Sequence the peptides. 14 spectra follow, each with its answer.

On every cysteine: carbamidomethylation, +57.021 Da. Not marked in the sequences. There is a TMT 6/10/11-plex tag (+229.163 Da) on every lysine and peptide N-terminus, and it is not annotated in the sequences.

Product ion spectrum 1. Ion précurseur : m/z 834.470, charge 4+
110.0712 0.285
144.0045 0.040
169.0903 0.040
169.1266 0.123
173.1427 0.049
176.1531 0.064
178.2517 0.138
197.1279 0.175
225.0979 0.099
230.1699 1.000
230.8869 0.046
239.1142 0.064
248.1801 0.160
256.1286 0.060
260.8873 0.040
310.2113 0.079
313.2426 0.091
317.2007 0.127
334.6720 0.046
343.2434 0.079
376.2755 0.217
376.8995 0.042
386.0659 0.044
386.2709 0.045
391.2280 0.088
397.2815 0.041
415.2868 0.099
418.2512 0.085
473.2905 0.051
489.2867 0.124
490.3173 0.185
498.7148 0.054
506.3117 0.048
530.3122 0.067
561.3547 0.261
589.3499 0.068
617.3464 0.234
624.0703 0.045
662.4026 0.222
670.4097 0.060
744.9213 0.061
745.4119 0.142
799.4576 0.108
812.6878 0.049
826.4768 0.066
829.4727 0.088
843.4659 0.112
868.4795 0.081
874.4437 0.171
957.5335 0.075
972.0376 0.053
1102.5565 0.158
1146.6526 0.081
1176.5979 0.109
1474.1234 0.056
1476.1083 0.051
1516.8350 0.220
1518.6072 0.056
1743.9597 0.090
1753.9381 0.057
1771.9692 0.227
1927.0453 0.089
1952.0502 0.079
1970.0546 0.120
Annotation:
y1 376.2755
y2 490.3173
y3 561.3547
y4 662.4026
y5 799.4576
y7 957.5335
b1 317.2007
b2 418.2512
b3 489.2867
b4 617.3464
b5 745.4119
b6 874.4437
b8 1102.5565
b10 1516.8350
b13 1771.9692
b15 1970.0546
y2-NH3 473.2905
y5-H2O++ 391.2280
y6-H2O 868.4795
b13-H2O 1753.9381
b15-H2O 1952.0502
a4 589.3499
a13 1743.9597
int(PV) 197.1279
int(SH) 225.0979
int(HT) 239.1142
int(PAS) 256.1286
int(PVI) 310.2113
int(GK) 415.2868
int(DGK) 530.3122
imm(H) 110.0712
tag ion 230.1699
Top candidate: STAQQELDGKPASPTPVIVASHTANK (prob. 0.99)
Mods: only the fixed ones | Explained intensity: 70% | Bond coverage: 16 of 25 | Protein match: Coatomer subunit beta' (COPB2, P35606) | Precursor neutral mass: 3333.851 Da | Residues whose order the peaks leave open: L7-D8, G9-K10, P11-S13, P14-T15, P16-V19, A20-S21

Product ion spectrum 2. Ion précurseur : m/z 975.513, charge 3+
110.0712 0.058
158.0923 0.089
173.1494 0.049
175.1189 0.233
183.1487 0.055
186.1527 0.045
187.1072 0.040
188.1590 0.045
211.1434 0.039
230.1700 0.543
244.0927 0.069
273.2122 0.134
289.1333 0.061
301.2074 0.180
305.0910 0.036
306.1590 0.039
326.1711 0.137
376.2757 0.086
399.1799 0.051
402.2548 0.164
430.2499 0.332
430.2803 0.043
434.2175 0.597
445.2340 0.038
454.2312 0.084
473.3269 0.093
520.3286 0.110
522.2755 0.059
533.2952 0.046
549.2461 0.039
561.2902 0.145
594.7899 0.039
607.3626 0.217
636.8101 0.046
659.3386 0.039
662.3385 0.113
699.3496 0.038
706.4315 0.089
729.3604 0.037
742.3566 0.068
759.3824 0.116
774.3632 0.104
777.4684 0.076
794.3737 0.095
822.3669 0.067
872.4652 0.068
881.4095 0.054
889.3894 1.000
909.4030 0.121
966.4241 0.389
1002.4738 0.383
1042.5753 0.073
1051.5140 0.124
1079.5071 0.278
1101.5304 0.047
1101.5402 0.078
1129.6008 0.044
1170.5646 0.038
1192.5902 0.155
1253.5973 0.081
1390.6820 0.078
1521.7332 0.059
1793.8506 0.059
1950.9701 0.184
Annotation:
y1 376.2757
y3 520.3286
y4 607.3626
y5 706.4315
y6 777.4684
b2 522.2755
b3 659.3386
b4 774.3632
b5 889.3894
b6 1002.4738
b7 1101.5402
b8++ 594.7899
b8-H2O 1170.5646
b11-H2O++ 729.3604
imm(H) 110.0712
tag ion 230.1700
Top candidate: YEHDDIVSTVSVLSSGTQAVSGSK (prob. 0.99)
Mods: only the fixed ones | Explained intensity: 36% | Bond coverage: 12 of 23 | Protein match: Methylosome protein WDR77 (WDR77, Q9BQA1) | Precursor neutral mass: 2923.517 Da | Residues whose order the peaks leave open: Y1-E2, T9-Q18, G22-S23

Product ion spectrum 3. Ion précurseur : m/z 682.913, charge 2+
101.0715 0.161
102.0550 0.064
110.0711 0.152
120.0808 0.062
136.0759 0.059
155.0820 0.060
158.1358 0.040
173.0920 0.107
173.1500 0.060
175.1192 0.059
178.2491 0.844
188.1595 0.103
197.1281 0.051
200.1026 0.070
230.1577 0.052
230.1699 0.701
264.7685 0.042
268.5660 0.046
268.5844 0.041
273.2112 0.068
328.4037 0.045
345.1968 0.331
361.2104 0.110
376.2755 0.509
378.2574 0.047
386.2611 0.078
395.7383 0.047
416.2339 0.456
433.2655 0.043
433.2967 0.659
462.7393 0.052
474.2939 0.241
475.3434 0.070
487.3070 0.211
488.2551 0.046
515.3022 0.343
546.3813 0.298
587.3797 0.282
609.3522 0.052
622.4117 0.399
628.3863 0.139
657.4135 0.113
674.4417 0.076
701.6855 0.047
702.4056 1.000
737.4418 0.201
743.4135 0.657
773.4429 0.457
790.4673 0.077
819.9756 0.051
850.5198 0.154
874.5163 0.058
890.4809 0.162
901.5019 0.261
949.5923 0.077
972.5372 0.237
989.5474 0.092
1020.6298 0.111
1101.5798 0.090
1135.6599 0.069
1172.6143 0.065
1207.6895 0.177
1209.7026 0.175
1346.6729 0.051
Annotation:
y1 376.2755
y2 475.3434
y3 622.4117
y4 737.4418
y5 850.5198
y6 949.5923
y7 1020.6298
b1 345.1968
b2 416.2339
b3 515.3022
b4 628.3863
b5 743.4135
b6 890.4809
b7 989.5474
a3 487.3070
imm(F) 120.0808
tag ion 230.1699
Top candidate: DAVLDFVK (prob. 0.99)
Mods: only the fixed ones | Explained intensity: 40% | Bond coverage: 7 of 7 | Protein match: DISP complex protein LRCH3 (LRCH3, Q96II8) | Precursor neutral mass: 1363.811 Da | Residues whose order the peaks leave open: none

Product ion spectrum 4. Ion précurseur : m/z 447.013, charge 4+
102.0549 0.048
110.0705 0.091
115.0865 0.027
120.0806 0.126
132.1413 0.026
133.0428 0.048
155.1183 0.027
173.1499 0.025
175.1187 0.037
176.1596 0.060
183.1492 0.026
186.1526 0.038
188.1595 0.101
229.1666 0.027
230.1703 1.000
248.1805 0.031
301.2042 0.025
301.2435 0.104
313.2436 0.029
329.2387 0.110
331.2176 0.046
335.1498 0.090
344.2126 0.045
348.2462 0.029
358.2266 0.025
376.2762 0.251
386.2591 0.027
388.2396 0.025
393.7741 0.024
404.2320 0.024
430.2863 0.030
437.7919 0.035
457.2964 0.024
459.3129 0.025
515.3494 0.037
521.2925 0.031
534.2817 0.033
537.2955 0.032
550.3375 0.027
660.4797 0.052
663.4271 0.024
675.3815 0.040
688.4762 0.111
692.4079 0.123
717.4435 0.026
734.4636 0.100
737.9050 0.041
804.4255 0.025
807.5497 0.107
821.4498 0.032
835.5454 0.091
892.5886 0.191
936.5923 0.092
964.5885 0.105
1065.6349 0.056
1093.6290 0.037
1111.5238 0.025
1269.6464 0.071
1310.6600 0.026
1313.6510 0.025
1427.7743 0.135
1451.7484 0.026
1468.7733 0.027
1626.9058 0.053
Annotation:
y1 376.2762
y3 692.4079
y4 821.4498
b1 331.2176
b2 688.4762
b3 835.5454
b4 964.5885
b5 1093.6290
y2-NH3 515.3494
y3-NH3 675.3815
y4-NH3 804.4255
a2 660.4797
a3 807.5497
a4 936.5923
a5 1065.6349
imm(E) 102.0549
imm(F) 120.0806
imm(C(cam)) 133.0428
tag ion 230.1703
Top candidate: TKFEECRK (prob. 0.99)
Mods: only the fixed ones | Explained intensity: 54% | Bond coverage: 6 of 7 | Protein match: Ran-specific GTPase-activating protein (RANBP1, P43487) | Precursor neutral mass: 1784.023 Da | Residues whose order the peaks leave open: C6-R7

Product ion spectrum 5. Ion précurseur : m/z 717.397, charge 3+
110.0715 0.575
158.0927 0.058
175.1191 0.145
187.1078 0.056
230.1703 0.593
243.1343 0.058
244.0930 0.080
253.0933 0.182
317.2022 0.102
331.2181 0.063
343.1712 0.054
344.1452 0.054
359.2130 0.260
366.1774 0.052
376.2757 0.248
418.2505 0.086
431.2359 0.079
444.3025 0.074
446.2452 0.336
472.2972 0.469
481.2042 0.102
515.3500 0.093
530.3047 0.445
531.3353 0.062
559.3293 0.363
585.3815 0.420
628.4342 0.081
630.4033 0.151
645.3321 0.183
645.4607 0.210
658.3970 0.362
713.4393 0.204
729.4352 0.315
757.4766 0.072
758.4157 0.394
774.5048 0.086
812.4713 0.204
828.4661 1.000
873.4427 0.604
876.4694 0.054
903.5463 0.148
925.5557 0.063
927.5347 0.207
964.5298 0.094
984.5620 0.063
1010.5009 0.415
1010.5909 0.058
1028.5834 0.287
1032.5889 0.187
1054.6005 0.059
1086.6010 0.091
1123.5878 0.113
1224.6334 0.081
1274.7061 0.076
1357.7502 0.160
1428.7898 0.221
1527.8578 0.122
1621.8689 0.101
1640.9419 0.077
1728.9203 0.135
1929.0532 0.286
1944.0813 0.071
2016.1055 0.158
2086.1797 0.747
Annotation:
y1 376.2757
y3 645.4607
y4 774.5048
y5 903.5463
y6 1032.5889
y8 1274.7061
b1 317.2022
b2 446.2452
b3 559.3293
b4 658.3970
b5 729.4352
b6 876.4694
y2-NH3 515.3500
y3-NH3 628.4342
y4-NH3 757.4766
y9-CH4SO 1357.7502
y10-CH4SO 1428.7898
y11-CH4SO 1527.8578
y12-CH4SO 1640.9419
b6-CH4SO 812.4713
b7-CH4SO 925.5557
b8-CH4SO 1054.6005
a2 418.2505
a3 531.3353
a4 630.4033
tag ion 230.1703
Top candidate: SELVAM(ox)LEEEELRK (prob. 0.99)
Mods: oxidation on M6 | Explained intensity: 35% | Bond coverage: 11 of 13 | Protein match: ADP-ribosylation factor-like protein 1 (ARL1, P40616) | Precursor neutral mass: 2149.169 Da | Residues whose order the peaks leave open: L7-E8, L12-R13

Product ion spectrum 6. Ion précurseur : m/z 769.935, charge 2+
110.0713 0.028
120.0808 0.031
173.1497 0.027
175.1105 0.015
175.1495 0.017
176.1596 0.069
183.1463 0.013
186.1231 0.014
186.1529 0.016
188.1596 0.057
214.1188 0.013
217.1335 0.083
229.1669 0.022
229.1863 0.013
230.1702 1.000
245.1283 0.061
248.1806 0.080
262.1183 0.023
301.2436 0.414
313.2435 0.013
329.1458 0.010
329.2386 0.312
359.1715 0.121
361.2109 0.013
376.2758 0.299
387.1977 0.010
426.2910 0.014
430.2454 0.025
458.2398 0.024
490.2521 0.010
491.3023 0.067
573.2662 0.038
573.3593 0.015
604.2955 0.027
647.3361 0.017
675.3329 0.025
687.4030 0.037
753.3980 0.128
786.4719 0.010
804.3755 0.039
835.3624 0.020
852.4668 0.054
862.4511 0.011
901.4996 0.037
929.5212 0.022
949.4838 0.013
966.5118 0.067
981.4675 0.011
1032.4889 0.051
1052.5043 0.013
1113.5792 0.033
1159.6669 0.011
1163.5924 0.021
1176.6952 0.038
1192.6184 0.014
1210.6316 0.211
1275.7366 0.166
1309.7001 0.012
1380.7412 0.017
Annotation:
y1 376.2758
y2 491.3023
y4 753.3980
y5 852.4668
y6 966.5118
y7 1113.5792
y8 1210.6316
b1 329.2386
b2 426.2910
b3 573.3593
b4 687.4030
b5 786.4719
b6 901.4996
b8 1163.5924
y6-NH3 949.4838
y8-H2O 1192.6184
a1 301.2436
int(NV-CO) 186.1231
int(NV) 214.1188
int(PF-CO) 217.1335
int(PF) 245.1283
int(FN) 262.1183
int(NVD) 329.1458
int(PFN) 359.1715
int(PFNV) 458.2398
int(PFNVD) 573.2662
imm(F) 120.0808
tag ion 230.1702
Top candidate: VPFNVDFDK (prob. 0.99)
Mods: only the fixed ones | Explained intensity: 78% | Bond coverage: 8 of 8 | Protein match: E3 ubiquitin-protein ligase RNF213 (RNF213, Q63HN8) | Precursor neutral mass: 1537.855 Da | Residues whose order the peaks leave open: none

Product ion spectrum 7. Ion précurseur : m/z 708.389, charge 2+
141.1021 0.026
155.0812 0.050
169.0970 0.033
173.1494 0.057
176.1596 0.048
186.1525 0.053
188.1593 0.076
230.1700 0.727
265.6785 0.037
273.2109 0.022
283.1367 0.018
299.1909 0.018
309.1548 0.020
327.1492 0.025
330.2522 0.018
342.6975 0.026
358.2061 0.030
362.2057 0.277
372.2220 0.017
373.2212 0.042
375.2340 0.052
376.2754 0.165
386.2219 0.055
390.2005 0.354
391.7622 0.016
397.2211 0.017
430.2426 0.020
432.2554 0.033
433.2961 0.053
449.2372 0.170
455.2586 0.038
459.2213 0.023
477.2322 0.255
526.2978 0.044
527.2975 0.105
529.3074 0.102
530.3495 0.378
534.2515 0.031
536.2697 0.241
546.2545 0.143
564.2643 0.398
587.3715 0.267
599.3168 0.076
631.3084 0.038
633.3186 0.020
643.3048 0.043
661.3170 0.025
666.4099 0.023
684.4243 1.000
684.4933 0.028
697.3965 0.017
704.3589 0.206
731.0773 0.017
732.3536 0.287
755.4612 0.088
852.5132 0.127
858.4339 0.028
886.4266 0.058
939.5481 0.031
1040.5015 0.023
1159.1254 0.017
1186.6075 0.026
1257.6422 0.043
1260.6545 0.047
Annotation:
y1 376.2754
y2 433.2961
y3 530.3495
y4 587.3715
y5 684.4243
y6 755.4612
y7 852.5132
y8 939.5481
b1 390.2005
b2 477.2322
b3 564.2643
b4 661.3170
b5 732.3536
b7 886.4266
b9 1040.5015
b2-H2O 459.2213
b3-H2O 546.2545
b4-H2O 643.3048
a1 362.2057
a2 449.2372
a3 536.2697
a4 633.3186
a5 704.3589
a7 858.4339
int(PA-CO) 141.1021
int(PG) 155.0812
int(PA) 169.0970
int(PGPG) 309.1548
tag ion 230.1700
Top candidate: CSSPAPGPGK (prob. 0.99)
Mods: only the fixed ones | Explained intensity: 81% | Bond coverage: 9 of 9 | Protein match: Actin-histidine N-methyltransferase (SETD3, Q86TU7) | Precursor neutral mass: 1414.763 Da | Residues whose order the peaks leave open: none

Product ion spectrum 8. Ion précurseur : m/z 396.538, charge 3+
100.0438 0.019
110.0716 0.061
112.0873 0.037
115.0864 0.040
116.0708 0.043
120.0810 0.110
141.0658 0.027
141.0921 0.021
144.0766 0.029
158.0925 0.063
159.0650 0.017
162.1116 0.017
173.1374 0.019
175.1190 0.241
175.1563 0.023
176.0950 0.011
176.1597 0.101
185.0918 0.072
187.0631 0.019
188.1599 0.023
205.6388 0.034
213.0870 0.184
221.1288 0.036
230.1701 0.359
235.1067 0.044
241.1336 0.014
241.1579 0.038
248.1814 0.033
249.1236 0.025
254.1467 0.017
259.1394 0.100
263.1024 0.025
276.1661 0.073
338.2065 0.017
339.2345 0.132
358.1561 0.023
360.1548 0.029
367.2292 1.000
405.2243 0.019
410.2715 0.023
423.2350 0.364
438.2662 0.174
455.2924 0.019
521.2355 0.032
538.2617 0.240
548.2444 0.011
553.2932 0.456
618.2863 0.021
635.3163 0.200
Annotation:
y1 175.1190
y2 276.1661
y3 423.2350
y4 538.2617
y5 635.3163
b1 367.2292
b2 438.2662
b3 553.2932
y1-NH3 158.0925
y2-NH3 259.1394
y3-H2O 405.2243
y4-NH3 521.2355
y5-NH3 618.2863
a1 339.2345
a2 410.2715
int(DP-CO) 185.0918
int(DP) 213.0870
int(FT-CO) 221.1288
int(DF-CO) 235.1067
int(FT) 249.1236
int(DF) 263.1024
int(PDF) 360.1548
imm(H) 110.0716
imm(R-NH3) 112.0873
imm(F) 120.0810
tag ion 230.1701
Top candidate: HADPDFTR (prob. 0.99)
Mods: only the fixed ones | Explained intensity: 87% | Bond coverage: 7 of 7 | Protein match: Inter-alpha-trypsin inhibitor heavy chain H2 (ITIH2, P19823) | Precursor neutral mass: 1186.592 Da | Residues whose order the peaks leave open: none

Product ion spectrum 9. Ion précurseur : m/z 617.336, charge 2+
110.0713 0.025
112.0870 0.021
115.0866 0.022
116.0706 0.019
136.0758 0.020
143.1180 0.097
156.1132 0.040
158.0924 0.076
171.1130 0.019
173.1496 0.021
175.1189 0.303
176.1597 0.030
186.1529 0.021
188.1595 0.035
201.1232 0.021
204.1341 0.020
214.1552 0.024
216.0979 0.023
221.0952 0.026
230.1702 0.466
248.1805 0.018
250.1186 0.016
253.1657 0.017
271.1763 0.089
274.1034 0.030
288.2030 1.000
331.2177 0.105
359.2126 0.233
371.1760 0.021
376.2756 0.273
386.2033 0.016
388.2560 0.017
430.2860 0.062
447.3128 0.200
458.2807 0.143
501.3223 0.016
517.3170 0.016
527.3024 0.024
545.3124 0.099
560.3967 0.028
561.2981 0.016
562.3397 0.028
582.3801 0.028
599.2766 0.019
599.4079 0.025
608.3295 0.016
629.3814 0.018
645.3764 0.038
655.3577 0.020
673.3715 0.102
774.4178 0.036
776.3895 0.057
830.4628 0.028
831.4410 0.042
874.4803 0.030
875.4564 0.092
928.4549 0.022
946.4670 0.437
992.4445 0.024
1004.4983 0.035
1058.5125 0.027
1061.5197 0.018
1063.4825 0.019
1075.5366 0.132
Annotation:
y1 175.1189
y2 288.2030
y5 561.2981
y7 776.3895
y8 875.4564
b1 359.2126
b2 458.2807
b3 545.3124
b4 673.3715
b5 774.4178
b6 831.4410
b7 946.4670
y1-NH3 158.0924
y2-NH3 271.1763
y3-NH3 386.2033
b3-H2O 527.3024
b4-H2O 655.3577
b7-H2O 928.4549
a1 331.2177
a2 430.2860
a3 517.3170
a4 645.3764
p-H2O++ 608.3295
int(SQ) 216.0979
int(TGD) 274.1034
imm(R-NH3) 112.0870
tag ion 230.1702
Top candidate: EVSQTGDLR (prob. 0.99)
Mods: only the fixed ones | Explained intensity: 71% | Bond coverage: 8 of 8 | Protein match: Alpha-aminoadipic semialdehyde synthase, mitochondrial (AASS, Q9UDR5) | Precursor neutral mass: 1232.657 Da | Residues whose order the peaks leave open: none

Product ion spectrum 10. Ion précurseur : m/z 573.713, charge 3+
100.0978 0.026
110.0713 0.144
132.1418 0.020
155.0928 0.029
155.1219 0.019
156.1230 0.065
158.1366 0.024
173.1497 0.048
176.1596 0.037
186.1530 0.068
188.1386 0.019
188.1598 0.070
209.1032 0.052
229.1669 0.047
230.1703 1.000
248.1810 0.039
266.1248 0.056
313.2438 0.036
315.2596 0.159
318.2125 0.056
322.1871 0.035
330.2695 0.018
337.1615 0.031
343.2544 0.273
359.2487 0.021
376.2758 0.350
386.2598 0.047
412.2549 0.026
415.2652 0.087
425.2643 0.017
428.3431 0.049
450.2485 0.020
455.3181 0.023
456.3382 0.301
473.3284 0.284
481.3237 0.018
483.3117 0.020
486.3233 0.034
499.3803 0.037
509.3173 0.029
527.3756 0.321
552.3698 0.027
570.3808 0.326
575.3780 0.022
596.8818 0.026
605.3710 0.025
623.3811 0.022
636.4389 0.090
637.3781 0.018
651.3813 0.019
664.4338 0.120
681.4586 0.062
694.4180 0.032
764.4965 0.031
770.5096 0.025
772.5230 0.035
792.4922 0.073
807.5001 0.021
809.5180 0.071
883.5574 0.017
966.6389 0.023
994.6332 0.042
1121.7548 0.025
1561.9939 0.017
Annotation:
y1 376.2758
y2 473.3284
y3 570.3808
y6++ 596.8818
b1 343.2544
b2 456.3382
b3 527.3756
b4 664.4338
b5 792.4922
b6++ 575.3780
y1-NH3 359.2487
y2-H2O 455.3181
y3-H2O 552.3698
a1 315.2596
a2 428.3431
a3 499.3803
a4 636.4389
a5 764.4965
int(AH) 209.1032
int(HQ) 266.1248
int(LAH) 322.1871
int(AHQ) 337.1615
int(LAHQ) 450.2485
int(QK) 486.3233
int(HQK) 623.3811
int(AHQK) 694.4180
imm(H) 110.0713
tag ion 230.1703
Top candidate: LLAHQKPPK (prob. 0.99)
Mods: only the fixed ones | Explained intensity: 76% | Bond coverage: 8 of 8 | Protein match: ATP-dependent 6-phosphofructokinase, liver type (PFKL, P17858) | Precursor neutral mass: 1718.117 Da | Residues whose order the peaks leave open: none

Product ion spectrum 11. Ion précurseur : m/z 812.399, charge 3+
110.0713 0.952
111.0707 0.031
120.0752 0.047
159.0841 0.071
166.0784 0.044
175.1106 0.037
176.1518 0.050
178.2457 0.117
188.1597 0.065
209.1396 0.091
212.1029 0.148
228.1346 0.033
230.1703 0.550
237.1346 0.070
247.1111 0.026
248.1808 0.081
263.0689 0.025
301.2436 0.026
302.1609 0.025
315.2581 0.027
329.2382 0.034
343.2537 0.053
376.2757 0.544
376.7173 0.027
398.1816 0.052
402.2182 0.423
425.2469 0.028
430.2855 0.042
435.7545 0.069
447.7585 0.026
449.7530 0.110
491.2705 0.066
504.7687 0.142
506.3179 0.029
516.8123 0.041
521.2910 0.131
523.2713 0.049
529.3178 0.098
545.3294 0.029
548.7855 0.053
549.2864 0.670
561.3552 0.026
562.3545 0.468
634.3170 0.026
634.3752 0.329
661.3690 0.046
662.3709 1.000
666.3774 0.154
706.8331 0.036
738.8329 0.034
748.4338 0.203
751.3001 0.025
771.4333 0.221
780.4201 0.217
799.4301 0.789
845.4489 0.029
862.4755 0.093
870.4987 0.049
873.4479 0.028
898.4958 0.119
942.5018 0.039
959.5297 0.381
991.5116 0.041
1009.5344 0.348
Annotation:
y1 376.2757
y2 562.3545
y3 748.4338
y4 862.4755
y5 959.5297
b2 402.2182
b3 549.2864
b4 662.3709
b5 799.4301
b6 898.4958
b6++ 449.7530
b7++ 523.2713
b11++ 738.8329
y2-NH3 545.3294
y4-NH3 845.4489
y5-NH3 942.5018
a3 521.2910
a4 634.3752
a5 771.4333
a6 870.4987
int(HV-CO) 209.1396
int(PN) 212.1029
int(HV) 237.1346
int(VM(ox)) 247.1111
int(M(ox)D) 263.0689
int(PNW) 398.1816
imm(H) 110.0713
tag ion 230.1703
Top candidate: GDFIHVM(ox)DNSDPNWWK (prob. 0.99)
Mods: oxidation on M7 | Explained intensity: 77% | Bond coverage: 11 of 15 | Protein match: Growth factor receptor-bound protein 2 (GRB2, P62993) | Precursor neutral mass: 2434.175 Da | Residues whose order the peaks leave open: G1-D2, D8-D11

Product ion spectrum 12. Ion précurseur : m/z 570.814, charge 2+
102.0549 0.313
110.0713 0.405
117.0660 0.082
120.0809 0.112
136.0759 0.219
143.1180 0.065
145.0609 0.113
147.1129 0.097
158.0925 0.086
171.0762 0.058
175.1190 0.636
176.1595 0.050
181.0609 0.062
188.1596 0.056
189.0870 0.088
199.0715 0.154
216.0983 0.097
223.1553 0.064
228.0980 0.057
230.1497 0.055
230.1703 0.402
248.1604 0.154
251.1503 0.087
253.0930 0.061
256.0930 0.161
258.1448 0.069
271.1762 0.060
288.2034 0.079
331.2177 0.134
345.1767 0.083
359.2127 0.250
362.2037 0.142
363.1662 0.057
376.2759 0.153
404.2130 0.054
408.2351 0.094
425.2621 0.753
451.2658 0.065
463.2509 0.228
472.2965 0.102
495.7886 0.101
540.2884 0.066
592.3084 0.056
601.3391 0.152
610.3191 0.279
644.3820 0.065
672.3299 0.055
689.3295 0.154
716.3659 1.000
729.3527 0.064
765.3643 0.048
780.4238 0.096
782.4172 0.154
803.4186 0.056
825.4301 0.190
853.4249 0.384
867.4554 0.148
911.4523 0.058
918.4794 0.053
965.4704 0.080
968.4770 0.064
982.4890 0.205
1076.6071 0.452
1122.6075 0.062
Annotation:
y1 175.1190
y2 288.2034
y3 425.2621
y4 540.2884
y6 782.4172
b1 359.2127
b2 472.2965
b3 601.3391
b4 716.3659
b5 853.4249
y1-NH3 158.0925
y2-NH3 271.1762
y3-NH3 408.2351
a1 331.2177
a5 825.4301
int(HI-CO) 223.1553
int(HI) 251.1503
int(DH) 253.0930
imm(E) 102.0549
imm(H) 110.0713
tag ion 230.1703
Top candidate: ELEDHIR (prob. 0.99)
Mods: only the fixed ones | Explained intensity: 54% | Bond coverage: 6 of 6 | Protein match: Apolipoprotein L2 (APOL2, Q9BQE5) | Precursor neutral mass: 1139.613 Da | Residues whose order the peaks leave open: none

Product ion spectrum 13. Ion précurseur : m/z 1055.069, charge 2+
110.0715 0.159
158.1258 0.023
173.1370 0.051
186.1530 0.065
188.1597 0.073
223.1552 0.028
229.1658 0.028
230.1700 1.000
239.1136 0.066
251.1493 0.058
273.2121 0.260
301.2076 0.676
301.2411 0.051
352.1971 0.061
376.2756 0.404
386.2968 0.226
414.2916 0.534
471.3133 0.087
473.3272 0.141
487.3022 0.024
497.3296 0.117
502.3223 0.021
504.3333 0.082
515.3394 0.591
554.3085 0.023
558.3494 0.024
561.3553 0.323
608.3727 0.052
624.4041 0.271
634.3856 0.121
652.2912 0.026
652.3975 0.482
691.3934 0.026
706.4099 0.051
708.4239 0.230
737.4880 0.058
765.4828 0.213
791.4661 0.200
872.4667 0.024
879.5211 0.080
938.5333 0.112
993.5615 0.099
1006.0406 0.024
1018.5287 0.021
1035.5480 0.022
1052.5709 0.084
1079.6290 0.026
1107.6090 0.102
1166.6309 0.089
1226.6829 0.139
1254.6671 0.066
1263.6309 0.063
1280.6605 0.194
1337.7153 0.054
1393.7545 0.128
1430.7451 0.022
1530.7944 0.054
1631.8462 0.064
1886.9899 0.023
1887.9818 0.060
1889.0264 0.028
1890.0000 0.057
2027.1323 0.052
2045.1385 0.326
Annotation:
y1 376.2756
y2 504.3333
y3 561.3553
y4 708.4239
b1 301.2076
b2 414.2916
b3 515.3394
b4 652.3975
b5 765.4828
b6 879.5211
b7 993.5615
b8 1107.6090
b8++ 554.3085
b9 1254.6671
y2-NH3 487.3022
y4-NH3 691.3934
y5-CH4SO 791.4661
y6-CH4SO 938.5333
y7-CH4SO 1052.5709
y9-CH4SO 1280.6605
y11-CH4SO 1530.7944
y12-CH4SO 1631.8462
b3-H2O 497.3296
b4-H2O 634.3856
b10-CH4SO 1337.7153
a1 273.2121
a2 386.2968
a4 624.4041
a5 737.4880
a9 1226.6829
int(HL-CO) 223.1552
int(TH) 239.1136
int(HL) 251.1493
int(ITH) 352.1971
imm(H) 110.0715
tag ion 230.1700
Top candidate: AITHLNNNFM(ox)FGQK (prob. 0.99)
Mods: oxidation on M10 | Explained intensity: 81% | Bond coverage: 13 of 13 | Protein match: Heterogeneous nuclear ribonucleoprotein L (HNRNPL, P14866) | Precursor neutral mass: 2108.123 Da | Residues whose order the peaks leave open: none

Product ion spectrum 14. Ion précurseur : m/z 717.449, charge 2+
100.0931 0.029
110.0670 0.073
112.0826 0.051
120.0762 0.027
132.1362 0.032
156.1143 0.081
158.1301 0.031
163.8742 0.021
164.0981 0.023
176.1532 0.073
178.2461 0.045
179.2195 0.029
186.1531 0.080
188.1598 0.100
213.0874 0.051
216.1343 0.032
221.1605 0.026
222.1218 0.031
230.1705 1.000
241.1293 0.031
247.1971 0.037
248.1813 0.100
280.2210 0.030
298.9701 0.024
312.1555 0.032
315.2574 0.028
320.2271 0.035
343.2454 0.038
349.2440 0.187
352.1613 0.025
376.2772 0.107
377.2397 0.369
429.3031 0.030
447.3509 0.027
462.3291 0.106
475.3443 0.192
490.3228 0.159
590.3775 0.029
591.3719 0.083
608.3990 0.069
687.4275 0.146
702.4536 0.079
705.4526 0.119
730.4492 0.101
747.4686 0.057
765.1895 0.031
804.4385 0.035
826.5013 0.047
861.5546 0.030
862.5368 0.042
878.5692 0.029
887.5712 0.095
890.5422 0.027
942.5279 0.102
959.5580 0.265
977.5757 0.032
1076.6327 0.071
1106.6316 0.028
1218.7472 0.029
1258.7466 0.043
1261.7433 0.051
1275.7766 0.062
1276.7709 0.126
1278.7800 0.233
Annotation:
y1 376.2772
y2 475.3443
y3 590.3775
y4 687.4275
b1 377.2397
b2 490.3228
b3 591.3719
b4 747.4686
b6 959.5580
b4-NH3 730.4492
b6-NH3 942.5279
a1 349.2440
a2 462.3291
int(PDV) 312.1555
tag ion 230.1705
Top candidate: FITRPDVK (prob. 0.99)
Mods: only the fixed ones | Explained intensity: 54% | Bond coverage: 7 of 7 | Protein match: Tubulin-specific chaperone D (TBCD, Q9BTW9) | Precursor neutral mass: 1432.883 Da | Residues whose order the peaks leave open: none

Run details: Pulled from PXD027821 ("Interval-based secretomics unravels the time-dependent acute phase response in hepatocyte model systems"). This sample is of Homo sapiens origin. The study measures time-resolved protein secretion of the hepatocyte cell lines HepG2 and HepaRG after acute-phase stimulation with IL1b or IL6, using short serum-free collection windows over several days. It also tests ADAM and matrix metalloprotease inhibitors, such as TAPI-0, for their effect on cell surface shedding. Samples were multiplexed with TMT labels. Peptides were produced with trypsin as the protease. Data acquired on Q Exactive.